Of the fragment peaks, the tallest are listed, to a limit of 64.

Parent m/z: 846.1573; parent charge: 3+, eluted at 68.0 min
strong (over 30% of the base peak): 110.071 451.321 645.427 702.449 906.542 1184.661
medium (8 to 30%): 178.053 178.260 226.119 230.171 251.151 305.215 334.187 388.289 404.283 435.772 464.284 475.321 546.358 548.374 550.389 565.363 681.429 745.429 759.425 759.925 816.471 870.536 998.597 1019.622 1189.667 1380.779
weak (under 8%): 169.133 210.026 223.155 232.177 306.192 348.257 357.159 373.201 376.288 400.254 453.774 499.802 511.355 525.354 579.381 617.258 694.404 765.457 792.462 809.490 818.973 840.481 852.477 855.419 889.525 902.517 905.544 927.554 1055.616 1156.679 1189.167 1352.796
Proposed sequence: [TMTpro]-VAAVGPAGAGEPVHLPQMVK[TMTpro]
Match probability: 0.99
Modifications: a TMTpro tag on the N-terminus and a TMTpro tag on K20 | Monoisotopic mass: 2535.4492 Da | Explained intensity: 68% | Bond coverage: 17 of 19 | From protein: Obscurin (Obscn, A2AAJ9) | Precursor neutral mass: 2535.450 Da | Residues whose order the peaks leave open: P6-A7, P12-V13
Peak identities: 110.071 (immonium H), 223.155 (internal HL-CO), 226.119 (internal PQ), 251.151 (internal HL), 305.215 (whole tag), 334.187 (internal PVH), 357.159 (internal PQM), 376.288 (a1), 404.283 (b1), 451.321 (y1), 453.774 (y5^2), 475.321 (b2), 546.358 (b3), 550.389 (y2), 645.427 (b4), 681.429 (y3), 702.449 (b5), 759.425 (b14^2), 759.925 (b14^2 13C), 792.462 (y4-NH3), 809.490 (y4), 840.481 (precursor-NH3^3), 870.536 (b7), 906.542 (y5), 927.554 (b8), 998.597 (b9), 1019.622 (y6), 1055.616 (b10), 1156.679 (y7), 1184.661 (b11), 1352.796 (y9), 1380.779 (b13)

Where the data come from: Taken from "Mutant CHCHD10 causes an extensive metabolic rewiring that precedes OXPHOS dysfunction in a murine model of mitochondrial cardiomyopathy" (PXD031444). Source organism: Mus musculus. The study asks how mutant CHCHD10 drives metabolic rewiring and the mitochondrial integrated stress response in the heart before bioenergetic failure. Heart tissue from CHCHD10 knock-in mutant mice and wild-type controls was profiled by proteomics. Sample details: material: heart. Cleavage enzyme: trypsin. The instrument in this experiment was Orbitrap Fusion Lumos; ions were fragmented by HCD.